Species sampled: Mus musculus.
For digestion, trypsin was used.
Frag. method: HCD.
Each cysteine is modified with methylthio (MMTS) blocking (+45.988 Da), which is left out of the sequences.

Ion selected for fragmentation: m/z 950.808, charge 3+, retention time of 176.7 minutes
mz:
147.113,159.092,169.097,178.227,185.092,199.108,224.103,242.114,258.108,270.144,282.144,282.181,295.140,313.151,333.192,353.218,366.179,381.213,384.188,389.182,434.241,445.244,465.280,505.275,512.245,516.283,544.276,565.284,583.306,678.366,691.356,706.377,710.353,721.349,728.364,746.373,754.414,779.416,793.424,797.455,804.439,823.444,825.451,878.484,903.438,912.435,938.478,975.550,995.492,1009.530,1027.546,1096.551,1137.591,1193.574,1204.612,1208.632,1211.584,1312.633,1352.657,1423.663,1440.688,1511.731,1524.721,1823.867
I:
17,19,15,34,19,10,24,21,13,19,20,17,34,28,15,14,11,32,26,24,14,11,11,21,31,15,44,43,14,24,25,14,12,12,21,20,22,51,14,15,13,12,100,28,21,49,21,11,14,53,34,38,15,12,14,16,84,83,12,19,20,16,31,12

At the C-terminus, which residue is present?
Lysine, written K.

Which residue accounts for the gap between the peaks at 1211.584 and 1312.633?
Peak-to-peak difference 101.049; matches threonine (T), residue mass 101.048.

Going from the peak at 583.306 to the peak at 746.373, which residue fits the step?
That is a gap of 163.067, so it matches tyrosine (Y) (residue mass 163.063).

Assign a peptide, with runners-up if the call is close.
TTPPSVYPLAPGSAAQTN[Deamidated]SMVTLGCLVK
Match probability: 99%

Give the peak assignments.
y(1): 147.11
y(5): 565.28
y(6): 678.37
y(7): 779.42
y(8): 878.48
y(9): 1009.53
y(10): 1096.55
y(11): 1211.58
y(12): 1312.63
y(13): 1440.69
y(14): 1511.73
y(18): 1823.87
y(18) 2+: 912.44
b(6): 583.31
b(7): 746.37
b(10): 1027.55
y(11)-H2O: 1193.57
y(13)-NH3: 1423.66
y(18)-H2O 2+: 903.44
y(20)-H2O 2+: 995.49
b(2)-H2O: 185.09
b(3)-H2O: 282.14
b(7)-H2O: 728.36
internal-AP: 169.10
internal-TP: 199.11
internal-PGS-H2O: 224.10
internal-PGS: 242.11
internal-PLA: 282.18
internal-APGS: 313.15
internal-PPSV: 381.21
internal-PGSAA: 384.19
internal-YPLA: 445.24
internal-PGSAAQ: 512.25
internal-PPSVY: 544.28

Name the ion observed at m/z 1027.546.
The signal at m/z 1027.546 is annotated b(10): the first 10 residues (TTPPSVYPLA), charge 1+.